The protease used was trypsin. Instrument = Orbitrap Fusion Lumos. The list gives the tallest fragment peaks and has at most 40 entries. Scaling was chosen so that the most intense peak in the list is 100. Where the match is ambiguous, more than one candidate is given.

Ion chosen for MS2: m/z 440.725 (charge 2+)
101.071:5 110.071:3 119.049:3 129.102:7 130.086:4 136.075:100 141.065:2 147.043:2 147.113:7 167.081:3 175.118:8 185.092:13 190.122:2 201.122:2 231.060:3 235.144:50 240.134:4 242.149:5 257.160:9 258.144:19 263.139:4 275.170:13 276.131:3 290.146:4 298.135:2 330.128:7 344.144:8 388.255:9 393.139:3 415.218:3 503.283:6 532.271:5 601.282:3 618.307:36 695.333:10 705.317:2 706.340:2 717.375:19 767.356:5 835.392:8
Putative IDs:
#1 YVDDIQK 0.99
PTMs: none
Formula: C39H61N9O14
Theoretical neutral mass: 879.4338 Da
Intensity explained: 78%
Cleavages seen: 6 of 6
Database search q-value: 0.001
Neutral mass: 879.435 Da
Peak identities:
ion	m/z
Q immonium	101.071
y1-H2O+	129.102
y1-NH3+	130.086
Y immonium	136.075
y1+	147.113
internal-DD	231.060
a2+	235.144
internal-IQ	242.149
y2-H2O+	257.160
y2-NH3+	258.144
b2+	263.139
y2+	275.170
internal-VDD	330.128
internal-DDI	344.144
y3+	388.255
y4+	503.283
y5-NH3+	601.282
y5+	618.307
y6+	717.375